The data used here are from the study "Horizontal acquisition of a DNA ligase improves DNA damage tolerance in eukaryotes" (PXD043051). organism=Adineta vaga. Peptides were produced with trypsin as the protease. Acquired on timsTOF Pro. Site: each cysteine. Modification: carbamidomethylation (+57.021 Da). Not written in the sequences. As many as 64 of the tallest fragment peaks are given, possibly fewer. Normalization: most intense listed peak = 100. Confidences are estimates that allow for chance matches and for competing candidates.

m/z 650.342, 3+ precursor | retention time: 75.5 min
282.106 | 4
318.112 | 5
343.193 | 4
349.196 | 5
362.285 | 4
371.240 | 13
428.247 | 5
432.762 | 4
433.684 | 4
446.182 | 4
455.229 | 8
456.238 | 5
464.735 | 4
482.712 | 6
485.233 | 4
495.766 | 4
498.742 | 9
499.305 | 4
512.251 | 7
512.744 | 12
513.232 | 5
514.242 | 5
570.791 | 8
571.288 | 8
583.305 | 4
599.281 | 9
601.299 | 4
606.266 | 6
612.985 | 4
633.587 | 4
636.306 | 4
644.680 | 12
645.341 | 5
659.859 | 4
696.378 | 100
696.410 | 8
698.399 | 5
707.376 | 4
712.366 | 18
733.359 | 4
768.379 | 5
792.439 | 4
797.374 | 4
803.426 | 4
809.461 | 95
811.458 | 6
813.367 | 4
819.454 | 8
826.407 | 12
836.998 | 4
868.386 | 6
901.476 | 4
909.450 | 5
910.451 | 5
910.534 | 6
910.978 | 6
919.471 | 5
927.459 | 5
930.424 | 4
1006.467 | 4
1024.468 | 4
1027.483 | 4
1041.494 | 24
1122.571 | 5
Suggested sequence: LPDSWLNTNVLGT[Dehydrated]GQPVR
Match probability: 85%
Could also be: anything else (15%)
Mods: dehydration on T13
Theoretical neutral mass: 1948.0167 Da
Observed mass: 1948.004 Da
Order not fixed by the main ion series: L1-W5, G12-Q15, P16-R18
Peaks accounted for:
282.106 | 4 (n/a)
318.112 | 5 (n/a)
343.193 | 4 (n/a)
349.196 | 5 (n/a)
362.285 | 4 (n/a)
371.240 | 13 (y3)
428.247 | 5 (TNVL internal)
432.762 | 4 (n/a)
433.684 | 4 (n/a)
446.182 | 4 (n/a)
455.229 | 8 (n/a)
456.238 | 5 (n/a)
464.735 | 4 (n/a)
482.712 | 6 (n/a)
485.233 | 4 (n/a)
495.766 | 4 (n/a)
498.742 | 9 (n/a)
499.305 | 4 (n/a)
512.251 | 7 (n/a)
512.744 | 12 (n/a)
513.232 | 5 (n/a)
514.242 | 5 (n/a)
570.791 | 8 (n/a)
571.288 | 8 (a5)
583.305 | 4 (n/a)
599.281 | 9 (b5)
601.299 | 4 (n/a)
606.266 | 6 (n/a)
612.985 | 4 (n/a)
633.587 | 4 (n/a)
636.306 | 4 (n/a)
644.680 | 12 (n/a)
645.341 | 5 (n/a)
659.859 | 4 (n/a)
696.378 | 100 (y7)
696.410 | 8 (n/a)
698.399 | 5 (n/a)
707.376 | 4 (n/a)
712.366 | 18 (b6)
733.359 | 4 (n/a)
768.379 | 5 (n/a)
792.439 | 4 (y8-NH3)
797.374 | 4 (n/a)
803.426 | 4 (y15-H2O 2+)
809.461 | 95 (y8)
811.458 | 6 (n/a)
813.367 | 4 (n/a)
819.454 | 8 (n/a)
826.407 | 12 (b7)
836.998 | 4 (n/a)
868.386 | 6 (n/a)
901.476 | 4 (n/a)
909.450 | 5 (b8-H2O)
910.451 | 5 (b8-H2O isotope)
910.534 | 6 (n/a)
910.978 | 6 (n/a)
919.471 | 5 (n/a)
927.459 | 5 (b8)
930.424 | 4 (n/a)
1006.467 | 4 (n/a)
1024.468 | 4 (b9-NH3)
1027.483 | 4 (n/a)
1041.494 | 24 (b9)
1122.571 | 5 (n/a)